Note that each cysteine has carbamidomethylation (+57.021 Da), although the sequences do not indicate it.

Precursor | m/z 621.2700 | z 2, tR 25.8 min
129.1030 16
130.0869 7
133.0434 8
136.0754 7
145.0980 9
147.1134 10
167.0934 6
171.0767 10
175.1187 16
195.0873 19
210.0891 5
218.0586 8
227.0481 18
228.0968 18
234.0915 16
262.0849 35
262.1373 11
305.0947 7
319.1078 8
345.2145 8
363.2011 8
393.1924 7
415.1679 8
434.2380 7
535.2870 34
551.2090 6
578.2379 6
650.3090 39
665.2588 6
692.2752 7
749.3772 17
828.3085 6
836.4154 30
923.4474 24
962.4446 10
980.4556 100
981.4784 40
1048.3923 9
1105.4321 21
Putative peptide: TCGSSVDTASTR
Chance of being right: 90%
Calculated monoisotopic mass: 1240.5354 Da; Precursor mass error: -8.0 ppm; Bonds covered: 9 of 11; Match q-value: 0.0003; Protein: Pantetheinase (Vnn1, F7FPD6); Residues: 411-422; Measured neutral mass: 1240.525 Da
Peaks accounted for:
175.1187 y1
363.2011 y3
434.2380 y4
535.2870 y5
650.3090 y6
749.3772 y7
836.4154 y8
923.4474 y9
980.4556 y10
262.0849 b2
319.1078 b3
962.4446 y10-H2O
234.0915 a2
218.0586 internal-CG
305.0947 internal-CGS
133.0434 immonium C(cam)
Another precursor seems to contribute: HGGYYNCEDK, charge 2, m/z 621.74; its peaks: y1 147.1134, b2 195.0873, b5 578.2379, y5 665.2588, b6 692.2752, y9 1105.4321

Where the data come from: Sample: Rattus norvegicus. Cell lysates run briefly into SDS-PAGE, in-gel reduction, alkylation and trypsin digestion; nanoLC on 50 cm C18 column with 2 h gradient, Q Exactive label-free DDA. Conditions of this sample: material: neonatal cardiomyocyte and sympathetic neuron co-culture cells; treatment: co-culture with sympathetic stellate neurons. The protein sample was treated with trypsin for digestion. Instrument: Q Exactive.